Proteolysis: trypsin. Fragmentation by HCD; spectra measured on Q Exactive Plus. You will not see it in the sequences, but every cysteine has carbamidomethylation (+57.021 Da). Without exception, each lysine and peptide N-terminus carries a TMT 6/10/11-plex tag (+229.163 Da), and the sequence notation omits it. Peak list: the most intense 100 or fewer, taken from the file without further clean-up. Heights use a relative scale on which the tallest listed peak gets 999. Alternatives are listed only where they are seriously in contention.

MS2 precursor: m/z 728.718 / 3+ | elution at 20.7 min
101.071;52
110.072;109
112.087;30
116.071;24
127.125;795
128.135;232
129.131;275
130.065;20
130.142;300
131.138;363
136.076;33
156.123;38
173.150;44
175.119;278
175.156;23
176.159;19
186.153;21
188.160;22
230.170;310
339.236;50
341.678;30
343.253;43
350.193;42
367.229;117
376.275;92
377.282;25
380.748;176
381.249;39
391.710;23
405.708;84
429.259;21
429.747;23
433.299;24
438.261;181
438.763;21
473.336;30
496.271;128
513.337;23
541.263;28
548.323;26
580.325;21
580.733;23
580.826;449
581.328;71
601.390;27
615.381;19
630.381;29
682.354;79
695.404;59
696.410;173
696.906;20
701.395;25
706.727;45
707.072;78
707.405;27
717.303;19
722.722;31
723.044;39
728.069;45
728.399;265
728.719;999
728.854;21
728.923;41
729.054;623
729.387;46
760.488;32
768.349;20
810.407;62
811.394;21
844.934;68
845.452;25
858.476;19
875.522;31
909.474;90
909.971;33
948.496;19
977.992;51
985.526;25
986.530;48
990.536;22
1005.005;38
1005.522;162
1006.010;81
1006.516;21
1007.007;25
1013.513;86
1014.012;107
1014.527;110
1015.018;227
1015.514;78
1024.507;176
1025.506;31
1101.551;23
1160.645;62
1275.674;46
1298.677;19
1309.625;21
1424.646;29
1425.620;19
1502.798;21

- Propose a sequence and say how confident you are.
  HEWQVN[Deamidated]GLDDIKDR [firm, 99%]

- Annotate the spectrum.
  175.119 (y1), 760.488 (y4), 380.748 (y4 2+), 875.522 (y5), 438.261 (y5 2+), 990.536 (y6), 1160.645 (y8), 580.826 (y8 2+), 1275.674 (y9), 1502.798 (y11), 844.934 (y12 2+), 367.229 (b1), 496.271 (b2), 682.354 (b3), 341.678 (b3 2+), 810.407 (b4), 405.708 (b4 2+), 909.474 (b5), 1024.507 (b6), 541.263 (b7 2+), 1309.625 (b9), 1424.646 (b10), 1005.522 (b13 2+), 630.381 (y3-NH3), 858.476 (y5-NH3), 429.259 (y5-H2O 2+), 429.747 (y5-NH3 2+), 339.236 (a1), 722.722 (prec-H2O 3+), 723.044 (prec-NH3 3+), 728.719 (prec 3+), 101.071 (immonium Q), 110.072 (immonium H), 112.087 (immonium R-NH3), 230.170 (tag ion), 127.125 (tag reporter), 128.135 (tag reporter), 129.131 (tag reporter), 130.142 (tag reporter), 131.138 (tag reporter), 381.249 (y4 2+ 13C), 438.763 (y5 2+ 13C), 581.328 (y8 2+ 13C), 729.054 (prec 3+ 13C), 729.387 (prec 3+ 13C2), 1025.506 (b6 13C)

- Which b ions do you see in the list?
  b1, b2, b3, b4, b5, b6, b7, b9, b10 and b13.

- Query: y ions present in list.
  y1, y4, y5, y6, y8, y9, y11 and y12.

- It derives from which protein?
  Cofilin-2 (CFL2, P21566), residues 133 to 146.

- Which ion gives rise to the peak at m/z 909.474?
  Ion: b5. m/z: 909.474. Corresponds to the first 5 residues (HEWQV), charge 1+.